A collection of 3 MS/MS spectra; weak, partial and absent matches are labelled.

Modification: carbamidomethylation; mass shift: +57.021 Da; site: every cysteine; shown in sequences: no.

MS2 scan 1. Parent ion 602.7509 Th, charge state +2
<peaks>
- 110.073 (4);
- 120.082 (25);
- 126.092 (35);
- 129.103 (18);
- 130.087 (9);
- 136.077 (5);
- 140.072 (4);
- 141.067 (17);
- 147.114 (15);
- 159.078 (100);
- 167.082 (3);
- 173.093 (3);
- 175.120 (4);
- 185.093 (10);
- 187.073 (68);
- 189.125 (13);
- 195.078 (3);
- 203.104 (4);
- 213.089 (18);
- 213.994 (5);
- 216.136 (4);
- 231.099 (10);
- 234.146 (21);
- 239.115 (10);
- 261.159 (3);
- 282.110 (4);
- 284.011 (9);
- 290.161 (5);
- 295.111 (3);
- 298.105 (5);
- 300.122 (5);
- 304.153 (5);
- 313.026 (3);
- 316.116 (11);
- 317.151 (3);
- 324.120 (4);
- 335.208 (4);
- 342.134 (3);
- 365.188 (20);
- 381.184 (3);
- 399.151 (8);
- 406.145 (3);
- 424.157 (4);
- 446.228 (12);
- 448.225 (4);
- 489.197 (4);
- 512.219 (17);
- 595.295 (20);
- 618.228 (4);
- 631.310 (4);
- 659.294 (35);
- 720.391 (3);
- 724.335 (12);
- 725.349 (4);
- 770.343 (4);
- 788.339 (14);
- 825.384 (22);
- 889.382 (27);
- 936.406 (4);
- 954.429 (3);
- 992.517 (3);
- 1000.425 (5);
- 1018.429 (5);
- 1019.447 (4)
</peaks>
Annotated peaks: 147.11 y1, 234.15 y2, 365.19 y3, 659.29 y5, 788.34 y6, 889.38 y7, 1018.43 y8, 187.07 b2, 316.12 b3, 129.10 y1-H2O, 130.09 y1-NH3, 216.14 y2-H2O, 448.23 y4-CH4SO, 595.30 y5-CH4SO, 724.34 y6-CH4SO, 825.38 y7-CH4SO, 954.43 y8-CH4SO, 1000.43 y8-H2O, 298.11 b3-H2O, 399.15 b4-H2O, 159.08 a2, 203.10 internal ET-CO, 213.09 internal ET-H2O, 231.10 internal ET, 295.11 internal FM(ox), 406.15 internal EFM(ox)-H2O, 424.16 internal EFM(ox), 120.08 Imm-F
Possible sequences: {"DAETEFM(ox)MSK": "70%", "DAETEFMM(ox)SK": "30%"}

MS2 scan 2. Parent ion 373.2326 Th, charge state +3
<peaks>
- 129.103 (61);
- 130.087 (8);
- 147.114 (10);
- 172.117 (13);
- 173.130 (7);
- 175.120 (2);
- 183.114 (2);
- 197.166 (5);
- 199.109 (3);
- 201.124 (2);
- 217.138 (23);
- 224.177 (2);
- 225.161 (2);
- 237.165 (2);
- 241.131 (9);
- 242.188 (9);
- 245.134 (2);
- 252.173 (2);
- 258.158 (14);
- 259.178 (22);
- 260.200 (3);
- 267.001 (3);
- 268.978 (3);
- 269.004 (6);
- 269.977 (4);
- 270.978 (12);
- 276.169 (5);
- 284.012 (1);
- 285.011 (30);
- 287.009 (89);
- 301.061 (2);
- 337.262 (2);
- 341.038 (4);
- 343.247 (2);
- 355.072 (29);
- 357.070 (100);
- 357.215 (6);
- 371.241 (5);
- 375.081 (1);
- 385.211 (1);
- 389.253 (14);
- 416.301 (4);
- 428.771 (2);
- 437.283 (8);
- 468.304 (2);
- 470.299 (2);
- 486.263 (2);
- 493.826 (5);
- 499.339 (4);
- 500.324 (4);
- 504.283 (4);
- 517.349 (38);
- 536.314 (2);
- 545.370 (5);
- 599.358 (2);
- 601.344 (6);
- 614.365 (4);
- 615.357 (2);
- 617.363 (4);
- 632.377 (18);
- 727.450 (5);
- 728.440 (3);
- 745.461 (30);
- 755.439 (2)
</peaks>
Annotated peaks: 147.11 y1, 260.20 y2, 416.30 y3, 517.35 y4, 259.18 y4(2+), 632.38 y5, 745.46 y6, 437.28 y7(2+), 493.83 y8(2+), 245.13 b2, 601.34 b5, 129.10 y1-H2O, 130.09 y1-NH3, 242.19 y2-H2O, 499.34 y4-H2O, 500.32 y4-NH3, 614.37 y5-H2O, 727.45 y6-H2O, 728.44 y6-NH3, 428.77 y7-NH3(2+), 468.30 b4-H2O, 217.14 a2, 357.22 internal KLD, 371.24 internal TRI, 470.30 internal LKLD
Possible sequences: {"MLKLDTRIK": "99%"}
Explained intensity: 42%; Backbone bonds with an ion: 8 of 8; Order not shown by the fragments: none

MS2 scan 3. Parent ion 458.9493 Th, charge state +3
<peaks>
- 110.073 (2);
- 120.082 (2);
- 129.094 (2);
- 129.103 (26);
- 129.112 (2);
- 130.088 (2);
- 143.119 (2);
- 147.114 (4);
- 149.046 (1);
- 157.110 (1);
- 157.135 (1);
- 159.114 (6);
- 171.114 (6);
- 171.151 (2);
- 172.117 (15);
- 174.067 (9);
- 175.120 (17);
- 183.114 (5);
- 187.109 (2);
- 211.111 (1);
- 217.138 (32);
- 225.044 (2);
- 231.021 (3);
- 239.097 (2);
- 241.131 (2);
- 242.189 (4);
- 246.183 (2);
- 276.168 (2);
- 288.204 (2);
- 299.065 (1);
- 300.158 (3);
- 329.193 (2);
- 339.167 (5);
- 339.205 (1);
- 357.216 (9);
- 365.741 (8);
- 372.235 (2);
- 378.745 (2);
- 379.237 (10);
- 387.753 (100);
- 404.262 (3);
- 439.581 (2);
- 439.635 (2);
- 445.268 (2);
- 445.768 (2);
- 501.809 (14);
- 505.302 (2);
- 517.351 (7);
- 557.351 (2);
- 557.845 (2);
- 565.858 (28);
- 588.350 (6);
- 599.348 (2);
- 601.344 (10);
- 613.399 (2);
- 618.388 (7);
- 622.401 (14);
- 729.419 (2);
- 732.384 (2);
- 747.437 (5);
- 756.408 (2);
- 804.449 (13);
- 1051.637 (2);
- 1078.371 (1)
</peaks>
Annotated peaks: 175.12 y1, 276.17 y2, 404.26 y3, 517.35 y4, 387.75 y6(2+), 445.27 y7(2+), 501.81 y8(2+), 565.86 y9(2+), 622.40 y10(2+), 601.34 b5, 157.11 y1-H2O, 378.75 y6-H2O(2+), 379.24 y6-NH3(2+), 557.35 y9-NH3(2+), 613.40 y10-H2O(2+), 217.14 a2, 242.19 internal LK, 357.22 internal KLD, 445.77 y7(2+) iso1
Possible sequences: {"MLKLDTRIKTR": "99%"}
Explained intensity: 60%; Backbone bonds with an ion: 9 of 10; Order not shown by the fragments: T6-R7

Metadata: Organism of origin: Homo sapiens. Proteins were cut into peptides with trypsin. Tandem mass spectra were obtained by HCD.